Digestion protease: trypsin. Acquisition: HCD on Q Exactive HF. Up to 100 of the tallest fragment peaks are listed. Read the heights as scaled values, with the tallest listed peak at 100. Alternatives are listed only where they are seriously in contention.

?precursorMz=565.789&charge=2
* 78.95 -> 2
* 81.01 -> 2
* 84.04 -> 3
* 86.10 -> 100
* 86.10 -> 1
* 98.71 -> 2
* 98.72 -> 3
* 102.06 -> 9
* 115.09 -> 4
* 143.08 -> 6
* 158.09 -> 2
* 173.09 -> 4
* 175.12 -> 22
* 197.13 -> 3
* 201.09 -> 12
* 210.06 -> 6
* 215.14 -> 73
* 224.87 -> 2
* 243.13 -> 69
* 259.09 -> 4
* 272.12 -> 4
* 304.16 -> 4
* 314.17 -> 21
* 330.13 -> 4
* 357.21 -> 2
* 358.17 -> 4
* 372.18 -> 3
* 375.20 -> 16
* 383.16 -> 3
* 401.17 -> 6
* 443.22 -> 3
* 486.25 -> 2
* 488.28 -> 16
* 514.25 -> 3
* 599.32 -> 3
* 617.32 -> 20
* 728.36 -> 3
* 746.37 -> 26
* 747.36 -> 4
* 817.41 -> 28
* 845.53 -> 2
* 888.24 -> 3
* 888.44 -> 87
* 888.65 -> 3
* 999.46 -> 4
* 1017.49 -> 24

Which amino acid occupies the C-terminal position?
Arginine, R.

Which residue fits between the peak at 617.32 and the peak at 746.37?
Gap 129.05: glutamate (E), residue mass 129.04.

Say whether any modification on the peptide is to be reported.
No modifications to list.

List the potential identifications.
IEAAEEIAER - 99%

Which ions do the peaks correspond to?
84.04,imm. E-H2O
86.10,imm. L/I
102.06,imm. E
115.09,int(AA-CO)
143.08,int(AA)
158.09,y1-NH3+
173.09,int(EA-CO)
175.12,y1+
201.09,int(EA)
215.14,a2+
243.13,b2+
259.09,int(EE)
272.12,int(EAA)
304.16,y2+
314.17,b3+
330.13,int(AEE)
358.17,y3-NH3+
372.18,int(EEI)
375.20,y3+
401.17,int(EAAE)
443.22,int(AEEI)
486.25,a5+
488.28,y4+
514.25,b5+
599.32,y5-H2O+
617.32,y5+
728.36,y6-H2O+
746.37,y6+
817.41,y7+
888.44,y8+
1017.49,y9+

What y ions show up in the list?
y1, y2, y3, y4, y5, y6, y7, y8 and y9.